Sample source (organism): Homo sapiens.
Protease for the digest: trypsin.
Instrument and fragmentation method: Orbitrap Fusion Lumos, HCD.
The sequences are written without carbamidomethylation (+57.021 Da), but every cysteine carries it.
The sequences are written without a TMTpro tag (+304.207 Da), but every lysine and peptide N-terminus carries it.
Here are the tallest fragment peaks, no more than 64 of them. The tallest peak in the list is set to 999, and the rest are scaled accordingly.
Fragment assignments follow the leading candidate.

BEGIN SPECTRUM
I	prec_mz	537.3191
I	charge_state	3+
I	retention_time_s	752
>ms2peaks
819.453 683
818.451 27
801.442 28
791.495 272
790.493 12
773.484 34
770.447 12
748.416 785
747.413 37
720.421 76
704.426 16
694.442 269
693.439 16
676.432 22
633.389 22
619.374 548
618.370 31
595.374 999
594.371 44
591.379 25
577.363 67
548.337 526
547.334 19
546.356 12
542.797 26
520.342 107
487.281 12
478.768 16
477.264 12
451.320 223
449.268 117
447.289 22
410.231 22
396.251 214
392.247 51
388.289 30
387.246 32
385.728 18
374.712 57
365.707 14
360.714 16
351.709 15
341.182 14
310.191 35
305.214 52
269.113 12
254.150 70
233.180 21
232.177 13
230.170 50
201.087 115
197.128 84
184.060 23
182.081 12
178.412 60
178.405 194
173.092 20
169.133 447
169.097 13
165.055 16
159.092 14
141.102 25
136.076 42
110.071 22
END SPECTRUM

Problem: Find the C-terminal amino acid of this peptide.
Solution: It is lysine (K).

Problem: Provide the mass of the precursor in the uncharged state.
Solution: 1608.935 Da, which is the difference m/z − 1.00728 multiplied by 3.

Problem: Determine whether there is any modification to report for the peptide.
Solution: No, there is none to report.

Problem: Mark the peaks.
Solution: {"AP-CO internal": 141.102, "AP internal": 169.097, "PV-CO internal": 169.133, "AE-CO internal": 173.092, "PV internal": 197.128, "AE internal": 201.087, "PVG internal": 254.150, "tag ion": 305.214, "PVGS internal": 341.182, "y5-H2O^2+": 387.246, "b1": 392.247, "y5^2+": 396.251, "b2": 449.268, "y1": 451.320, "y7-H2O^2+": 487.281, "a3": 520.342, "b3": 548.337, "y3-H2O": 577.363, "a4": 591.379, "y3": 595.374, "b4": 619.374, "y4-H2O": 676.432, "y4": 694.442, "a5": 720.421, "b5": 748.416, "y5-H2O": 773.484, "y5": 791.495, "b6-H2O": 801.442, "b6": 819.453}

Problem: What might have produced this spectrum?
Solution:
- SGVAEAPVGSK | firm, 99%